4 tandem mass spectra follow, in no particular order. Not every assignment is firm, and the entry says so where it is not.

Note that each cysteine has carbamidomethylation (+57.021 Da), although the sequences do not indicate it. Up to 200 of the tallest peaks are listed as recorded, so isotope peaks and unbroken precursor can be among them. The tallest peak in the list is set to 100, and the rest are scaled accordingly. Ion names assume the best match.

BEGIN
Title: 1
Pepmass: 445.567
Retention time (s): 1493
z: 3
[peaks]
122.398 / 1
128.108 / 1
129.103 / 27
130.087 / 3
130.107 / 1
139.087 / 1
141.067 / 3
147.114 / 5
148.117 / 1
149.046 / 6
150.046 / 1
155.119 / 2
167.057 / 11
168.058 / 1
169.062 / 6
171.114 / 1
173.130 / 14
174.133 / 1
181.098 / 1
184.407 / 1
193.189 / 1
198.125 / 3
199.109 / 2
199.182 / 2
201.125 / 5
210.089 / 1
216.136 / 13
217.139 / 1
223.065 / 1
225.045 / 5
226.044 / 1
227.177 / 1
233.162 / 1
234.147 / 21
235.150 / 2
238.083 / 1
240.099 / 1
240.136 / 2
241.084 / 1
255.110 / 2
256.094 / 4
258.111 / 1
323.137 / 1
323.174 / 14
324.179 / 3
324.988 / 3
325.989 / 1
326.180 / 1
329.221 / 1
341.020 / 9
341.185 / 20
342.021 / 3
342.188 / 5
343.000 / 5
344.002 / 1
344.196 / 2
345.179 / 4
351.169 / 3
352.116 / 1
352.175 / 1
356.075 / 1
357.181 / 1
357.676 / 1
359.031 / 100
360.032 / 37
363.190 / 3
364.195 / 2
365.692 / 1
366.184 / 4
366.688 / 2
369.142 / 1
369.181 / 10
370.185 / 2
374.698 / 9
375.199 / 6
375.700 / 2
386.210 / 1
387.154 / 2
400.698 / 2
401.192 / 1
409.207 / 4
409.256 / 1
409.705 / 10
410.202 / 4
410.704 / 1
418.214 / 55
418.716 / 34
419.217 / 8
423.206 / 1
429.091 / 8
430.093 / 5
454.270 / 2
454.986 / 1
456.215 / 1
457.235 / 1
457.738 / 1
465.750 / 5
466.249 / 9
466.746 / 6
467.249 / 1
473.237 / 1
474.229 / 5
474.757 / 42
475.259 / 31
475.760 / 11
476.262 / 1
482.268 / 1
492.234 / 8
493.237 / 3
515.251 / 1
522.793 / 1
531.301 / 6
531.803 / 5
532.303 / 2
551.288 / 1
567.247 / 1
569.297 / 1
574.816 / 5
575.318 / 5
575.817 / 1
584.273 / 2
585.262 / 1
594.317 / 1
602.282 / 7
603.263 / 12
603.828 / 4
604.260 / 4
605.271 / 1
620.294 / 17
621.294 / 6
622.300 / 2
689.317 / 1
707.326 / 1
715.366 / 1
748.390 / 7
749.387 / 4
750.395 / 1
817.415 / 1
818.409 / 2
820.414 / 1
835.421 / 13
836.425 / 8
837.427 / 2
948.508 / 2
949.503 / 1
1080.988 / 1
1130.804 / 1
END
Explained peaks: 147.114 = y1 +K | 234.147 = y2 +S | 363.190 = y3 +E | 492.234 = y4 +E | 620.294 = y5 +Q | 748.390 = y6 +K | 374.698 = y6^2 | 835.421 = y7 +S | 418.214 = y7^2 | 948.508 = y8 +L | 474.757 = y8^2 | 531.301 = y9^2 +L | 574.816 = y10^2 +S | 129.103 = y1-H2O | 130.087 = y1-NH3 | 216.136 = y2-H2O | 345.179 = y3-H2O | 602.282 = y5-H2O | 603.263 = y5-NH3 | 365.692 = y6-H2O^2 | 366.184 = y6-NH3^2 | 817.415 = y7-H2O | 409.207 = y7-H2O^2 | 409.705 = y7-NH3^2 | 465.750 = y8-H2O^2 | 466.249 = y8-NH3^2 | 594.317 = y11-H2O^2 | 169.062 = b2-H2O | 256.094 = b3-H2O | 369.181 = b4-H2O | 482.268 = b5-H2O | 569.297 = b6-H2O | 173.130 = internal-SL-CO | 199.182 = internal-LL-CO | 201.125 = internal-SL | 227.177 = internal-LL | 240.099 = internal-QE-H2O | 258.111 = internal-QE | 329.221 = internal-LSK | 344.196 = internal-SKQ | 369.142 = internal-QEE-H2O | 387.154 = internal-QEE | 473.237 = internal-SKQE | 515.251 = internal-KQEE | 130.107 = y1-H2O+i | 148.117 = y1+i | 174.133 = internal-SL-CO+i | 217.139 = y2-H2O+i | 235.150 = y2+i | 364.195 = y3+i | 366.688 = y6-NH3^2+i | 370.185 = b4-H2O+i | 375.199 = y6^2+i | 375.700 = y6^2+2i | 418.716 = y7^2+i | 419.217 = y7^2+2i | 466.746 = y8-NH3^2+i | 467.249 = y8-NH3^2+2i | 475.259 = y8^2+i | 475.760 = y8^2+2i | 476.262 = y8^2+3i | 493.237 = y4+i | 531.803 = y9^2+i | 532.303 = y9^2+2i | 575.318 = y10^2+i | 575.817 = y10^2+2i | 621.294 = y5+i | 622.300 = y5+2i | 749.387 = y6+i | 750.395 = y6+2i | 836.425 = y7+i | 837.427 = y7+2i
First choice: EGSLLSKQEESK
Estimated confidence: 99%
Alternatives: n/a

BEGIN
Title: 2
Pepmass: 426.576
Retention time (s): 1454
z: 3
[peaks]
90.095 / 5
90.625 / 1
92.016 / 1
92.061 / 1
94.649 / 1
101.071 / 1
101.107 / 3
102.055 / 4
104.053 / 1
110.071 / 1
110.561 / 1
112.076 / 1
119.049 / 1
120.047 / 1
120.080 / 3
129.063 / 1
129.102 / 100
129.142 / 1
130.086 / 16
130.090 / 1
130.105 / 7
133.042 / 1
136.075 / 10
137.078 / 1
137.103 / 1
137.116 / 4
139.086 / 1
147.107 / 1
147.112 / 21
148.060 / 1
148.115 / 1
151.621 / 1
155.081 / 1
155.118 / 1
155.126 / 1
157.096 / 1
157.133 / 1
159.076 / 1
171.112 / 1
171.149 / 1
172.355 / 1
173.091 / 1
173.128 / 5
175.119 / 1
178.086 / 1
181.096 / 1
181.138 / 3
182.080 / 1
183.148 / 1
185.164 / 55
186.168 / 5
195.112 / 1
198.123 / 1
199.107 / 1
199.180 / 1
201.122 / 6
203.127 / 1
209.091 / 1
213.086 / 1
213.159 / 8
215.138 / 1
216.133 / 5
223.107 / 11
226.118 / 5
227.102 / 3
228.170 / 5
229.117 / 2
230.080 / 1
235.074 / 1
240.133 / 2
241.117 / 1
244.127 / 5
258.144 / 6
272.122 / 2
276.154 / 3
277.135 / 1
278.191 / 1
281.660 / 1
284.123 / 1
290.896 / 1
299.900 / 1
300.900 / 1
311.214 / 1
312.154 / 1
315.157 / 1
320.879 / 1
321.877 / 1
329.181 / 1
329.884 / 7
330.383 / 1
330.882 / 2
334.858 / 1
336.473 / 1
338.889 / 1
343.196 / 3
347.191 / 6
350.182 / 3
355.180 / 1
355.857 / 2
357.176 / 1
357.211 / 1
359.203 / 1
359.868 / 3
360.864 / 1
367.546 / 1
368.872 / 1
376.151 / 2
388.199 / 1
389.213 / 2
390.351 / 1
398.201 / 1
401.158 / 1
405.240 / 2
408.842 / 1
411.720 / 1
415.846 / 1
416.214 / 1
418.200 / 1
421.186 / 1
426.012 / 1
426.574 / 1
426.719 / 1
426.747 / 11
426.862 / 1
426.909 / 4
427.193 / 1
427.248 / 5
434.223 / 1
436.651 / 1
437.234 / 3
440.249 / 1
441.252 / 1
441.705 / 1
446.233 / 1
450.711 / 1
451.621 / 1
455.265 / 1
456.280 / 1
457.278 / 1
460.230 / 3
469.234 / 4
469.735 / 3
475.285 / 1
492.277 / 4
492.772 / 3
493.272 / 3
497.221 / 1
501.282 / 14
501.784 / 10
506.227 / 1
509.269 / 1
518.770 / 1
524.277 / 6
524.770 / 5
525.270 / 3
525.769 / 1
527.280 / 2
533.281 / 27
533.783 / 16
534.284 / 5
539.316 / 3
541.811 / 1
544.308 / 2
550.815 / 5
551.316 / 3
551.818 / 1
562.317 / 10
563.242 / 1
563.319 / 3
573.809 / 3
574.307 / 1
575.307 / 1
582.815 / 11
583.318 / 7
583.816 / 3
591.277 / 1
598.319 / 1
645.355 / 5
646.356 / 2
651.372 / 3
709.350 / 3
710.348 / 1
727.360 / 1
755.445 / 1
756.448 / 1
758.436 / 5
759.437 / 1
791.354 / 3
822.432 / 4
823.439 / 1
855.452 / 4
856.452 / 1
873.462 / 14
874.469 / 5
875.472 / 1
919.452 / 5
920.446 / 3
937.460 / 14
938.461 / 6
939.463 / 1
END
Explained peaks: 147.112 = y1 +K | 276.154 = y2 +E | 347.191 = y3 +A | 475.285 = y4 +K | 562.317 = y5 +S | 281.660 = y5^2 | 709.350 = y6 +M[Oxidation] | 355.180 = y6^2 | 822.432 = y7 +L | 411.720 = y7^2 | 937.460 = y8 +D | 469.234 = y8^2 | 533.281 = y9^2 +K | 355.857 = y9^3 | 582.815 = y10^2 +V | 213.159 = b2 +IV | 456.280 = b4 +KD | 129.102 = y1-H2O | 130.086 = y1-NH3 | 258.144 = y2-H2O | 329.181 = y3-H2O | 457.278 = y4-H2O | 544.308 = y5-H2O | 645.355 = y6-CH4SO | 758.436 = y7-CH4SO | 873.462 = y8-CH4SO | 919.452 = y8-H2O | 437.234 = y8-CH4SO^2 | 460.230 = y8-H2O^2 | 501.282 = y9-CH4SO^2 | 524.277 = y9-H2O^2 | 524.770 = y9-NH3^2 | 550.815 = y10-CH4SO^2 | 573.809 = y10-H2O^2 | 185.164 = a2 | 405.240 = p-CH4SO^3 | 426.574 = p^3 | 198.123 = internal-SK-H2O | 201.122 = internal-DL-CO | 216.133 = internal-SK | 228.170 = internal-VK | 229.117 = internal-DL | 235.074 = internal-M[Oxidation]S | 244.127 = internal-KD | 343.196 = internal-VKD | 357.211 = internal-KDL | 376.151 = internal-DLM[Oxidation] | 416.214 = internal-SKAE | 101.107 = immonium K | 102.055 = immonium E | 104.053 = immonium M | 148.115 = y1+i | 186.168 = a2+i | 469.735 = y8^2+i | 501.784 = y9-CH4SO^2+i | 525.270 = y9-NH3^2+i | 525.769 = y9-NH3^2+2i | 533.783 = y9^2+i | 534.284 = y9^2+2i | 551.316 = y10-CH4SO^2+i | 551.818 = y10-CH4SO^2+2i | 563.319 = y5+i | 574.307 = y10-H2O^2+i | 583.318 = y10^2+i | 583.816 = y10^2+2i | 646.356 = y6-CH4SO+i | 710.348 = y6+i | 759.437 = y7-CH4SO+i | 823.439 = y7+i | 874.469 = y8-CH4SO+i | 875.472 = y8-CH4SO+2i | 938.461 = y8+i | 939.463 = y8+2i
First choice: IVKDLM[Oxidation]SKAEK
Estimated confidence: 99%
Alternatives: n/a

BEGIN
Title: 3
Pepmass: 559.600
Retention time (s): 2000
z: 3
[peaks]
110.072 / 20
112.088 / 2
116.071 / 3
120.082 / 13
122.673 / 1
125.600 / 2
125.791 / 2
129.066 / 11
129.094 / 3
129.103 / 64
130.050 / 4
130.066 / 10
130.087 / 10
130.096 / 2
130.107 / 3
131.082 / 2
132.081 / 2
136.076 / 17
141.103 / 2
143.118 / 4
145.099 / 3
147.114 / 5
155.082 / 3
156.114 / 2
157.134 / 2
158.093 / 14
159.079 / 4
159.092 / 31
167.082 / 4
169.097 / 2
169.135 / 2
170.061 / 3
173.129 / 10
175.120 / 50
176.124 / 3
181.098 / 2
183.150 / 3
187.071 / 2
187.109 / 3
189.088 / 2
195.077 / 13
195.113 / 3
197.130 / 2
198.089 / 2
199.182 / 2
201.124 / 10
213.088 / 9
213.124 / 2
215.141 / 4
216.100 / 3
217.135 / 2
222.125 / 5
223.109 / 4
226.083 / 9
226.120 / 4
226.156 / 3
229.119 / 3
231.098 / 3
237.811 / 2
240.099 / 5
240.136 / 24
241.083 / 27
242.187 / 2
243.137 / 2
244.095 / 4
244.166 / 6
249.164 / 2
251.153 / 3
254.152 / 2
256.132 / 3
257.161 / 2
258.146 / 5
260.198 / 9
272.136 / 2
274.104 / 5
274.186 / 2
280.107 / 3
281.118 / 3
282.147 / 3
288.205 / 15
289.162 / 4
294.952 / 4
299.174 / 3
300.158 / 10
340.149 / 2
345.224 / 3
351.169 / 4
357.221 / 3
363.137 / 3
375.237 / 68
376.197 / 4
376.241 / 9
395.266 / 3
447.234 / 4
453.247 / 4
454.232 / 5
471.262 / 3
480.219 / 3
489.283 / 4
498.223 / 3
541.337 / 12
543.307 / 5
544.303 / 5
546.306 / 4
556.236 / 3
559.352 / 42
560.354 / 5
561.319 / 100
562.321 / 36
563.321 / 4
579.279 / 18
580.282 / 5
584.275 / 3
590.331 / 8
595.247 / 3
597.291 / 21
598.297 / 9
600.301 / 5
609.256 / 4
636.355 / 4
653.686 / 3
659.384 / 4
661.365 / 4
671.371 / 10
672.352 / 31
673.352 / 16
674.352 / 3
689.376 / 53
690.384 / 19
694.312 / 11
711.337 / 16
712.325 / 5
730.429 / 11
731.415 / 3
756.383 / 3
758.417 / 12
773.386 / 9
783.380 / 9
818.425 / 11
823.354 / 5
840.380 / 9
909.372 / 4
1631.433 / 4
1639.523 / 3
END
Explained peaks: 175.120 = y1 +R | 288.205 = y2 +L | 375.237 = y3 +S | 561.319 = y4 +W | 689.376 = y5 +Q | 818.425 = y6 +E | 158.093 = y1-NH3 | 543.307 = y4-H2O | 671.371 = y5-H2O | 672.352 = y5-NH3 | 241.083 = b2-H2O | 498.223 = b4-H2O | 597.291 = b5-H2O | 711.337 = b6-H2O | 712.325 = b6-NH3 | 840.380 = b7-H2O | 231.098 = a2 | 173.129 = internal-SL-CO | 201.124 = internal-SL | 216.100 = internal-NE-CO | 226.083 = internal-NE-H2O | 240.136 = internal-EK-H2O | 244.095 = internal-NE | 258.146 = internal-EK | 471.262 = internal-EKVN | 112.088 = immonium R-NH3 | 159.092 = immonium W | 176.124 = y1+i | 376.241 = y3+i | 562.321 = y4+i | 563.321 = y4+2i | 598.297 = b5-H2O+i | 673.352 = y5-NH3+i | 674.352 = y5-NH3+2i | 690.384 = y5+i
First choice: EEEKVNEEQWSLR selected as M+1
Estimated confidence: 50%
Alternatives: EEEKVN[Deamidated]EEQWSLR - 40%

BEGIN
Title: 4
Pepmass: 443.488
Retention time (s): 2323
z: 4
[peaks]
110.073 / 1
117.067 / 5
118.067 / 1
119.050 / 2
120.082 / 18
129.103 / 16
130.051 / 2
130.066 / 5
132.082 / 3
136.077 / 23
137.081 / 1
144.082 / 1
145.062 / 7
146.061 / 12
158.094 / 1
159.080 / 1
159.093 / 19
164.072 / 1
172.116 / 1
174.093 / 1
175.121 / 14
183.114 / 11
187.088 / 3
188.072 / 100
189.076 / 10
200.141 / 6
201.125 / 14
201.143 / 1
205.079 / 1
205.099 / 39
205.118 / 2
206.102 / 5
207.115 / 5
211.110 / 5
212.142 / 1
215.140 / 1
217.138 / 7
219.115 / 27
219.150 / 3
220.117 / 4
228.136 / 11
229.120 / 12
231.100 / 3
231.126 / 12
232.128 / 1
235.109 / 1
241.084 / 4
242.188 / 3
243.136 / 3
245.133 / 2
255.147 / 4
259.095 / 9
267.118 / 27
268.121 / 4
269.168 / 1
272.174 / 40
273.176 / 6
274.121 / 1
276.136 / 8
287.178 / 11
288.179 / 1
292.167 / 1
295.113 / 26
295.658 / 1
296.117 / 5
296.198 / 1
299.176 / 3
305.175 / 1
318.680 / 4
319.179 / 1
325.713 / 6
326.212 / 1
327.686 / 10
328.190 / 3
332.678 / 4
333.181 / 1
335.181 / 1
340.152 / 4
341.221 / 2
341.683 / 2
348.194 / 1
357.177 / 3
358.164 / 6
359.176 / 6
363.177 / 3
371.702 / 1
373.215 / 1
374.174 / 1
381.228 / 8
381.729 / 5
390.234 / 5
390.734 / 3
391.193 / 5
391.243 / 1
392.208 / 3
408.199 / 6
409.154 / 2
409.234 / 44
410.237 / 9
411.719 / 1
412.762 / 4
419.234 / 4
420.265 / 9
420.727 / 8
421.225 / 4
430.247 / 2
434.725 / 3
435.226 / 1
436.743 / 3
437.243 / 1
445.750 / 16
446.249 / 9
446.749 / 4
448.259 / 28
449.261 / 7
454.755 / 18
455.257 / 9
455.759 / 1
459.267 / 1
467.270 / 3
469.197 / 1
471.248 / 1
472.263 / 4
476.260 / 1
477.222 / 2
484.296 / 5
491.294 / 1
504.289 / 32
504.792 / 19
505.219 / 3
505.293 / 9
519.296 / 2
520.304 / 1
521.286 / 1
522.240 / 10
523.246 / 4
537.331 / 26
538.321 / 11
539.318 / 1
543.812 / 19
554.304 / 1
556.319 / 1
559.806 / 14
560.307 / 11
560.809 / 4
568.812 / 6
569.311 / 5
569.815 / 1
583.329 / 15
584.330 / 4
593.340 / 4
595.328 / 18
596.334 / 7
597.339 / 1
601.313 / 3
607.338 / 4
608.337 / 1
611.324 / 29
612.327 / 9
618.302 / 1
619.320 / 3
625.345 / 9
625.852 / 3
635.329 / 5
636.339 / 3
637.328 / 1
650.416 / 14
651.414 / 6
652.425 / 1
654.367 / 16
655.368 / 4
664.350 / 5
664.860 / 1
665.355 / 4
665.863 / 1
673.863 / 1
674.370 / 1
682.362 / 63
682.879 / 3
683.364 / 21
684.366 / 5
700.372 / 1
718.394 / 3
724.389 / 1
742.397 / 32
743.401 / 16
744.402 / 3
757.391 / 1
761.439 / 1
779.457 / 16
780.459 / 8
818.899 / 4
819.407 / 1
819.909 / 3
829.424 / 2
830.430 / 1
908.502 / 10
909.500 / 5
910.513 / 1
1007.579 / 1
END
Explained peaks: 175.121 = y1 +R | 272.174 = y2 +P | 409.234 = y3 +H | 205.118 = y3^2 | 537.331 = y4 +K | 269.168 = y4^2 | 650.416 = y5 +L | 325.713 = y5^2 | 779.457 = y6 +E | 390.234 = y6^2 | 908.502 = y7 +E | 454.755 = y7^2 | 1007.579 = y8 +V | 504.289 = y8^2 | 568.812 = y9^2 +E | 295.113 = b2 +YM | 408.199 = b3 +I | 522.240 = b4 +N | 635.329 = b5 +L | 158.094 = y1-NH3 | 255.147 = y2-NH3 | 392.208 = y3-NH3 | 381.228 = y6-H2O^2 | 445.750 = y7-H2O^2 | 559.806 = y9-H2O^2 | 673.863 = y11-NH3^2 | 505.219 = b4-NH3 | 618.302 = b5-NH3 | 267.118 = a2 | 340.152 = internal-EVE-H2O | 341.221 = internal-INL | 357.177 = internal-NLE | 358.164 = internal-EVE | 359.176 = internal-MIN | 471.248 = internal-LEVE | 472.263 = internal-MINL | 110.073 = immonium H | 136.077 = immonium Y | 137.081 = immonium Y+i | 268.121 = a2+i | 273.176 = y2+i | 296.117 = b2+i | 326.212 = y5^2+i | 381.729 = y6-H2O^2+i | 390.734 = y6^2+i | 410.237 = y3+i | 446.249 = y7-H2O^2+i | 446.749 = y7-H2O^2+2i | 455.257 = y7^2+i | 455.759 = y7^2+2i | 504.792 = y8^2+i | 505.293 = y8^2+2i | 523.246 = b4+i | 560.307 = y9-H2O^2+i | 560.809 = y9-H2O^2+2i | 569.311 = y9^2+i | 569.815 = y9^2+2i | 651.414 = y5+i | 674.370 = y11-NH3^2+i | 780.459 = y6+i | 909.500 = y7+i
First choice: YMINLEVEELKHPR
Estimated confidence: 99%
Alternatives: n/a

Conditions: Taxon: Homo sapiens. Digestion: trypsin. The spectra were recorded with HCD fragmentation.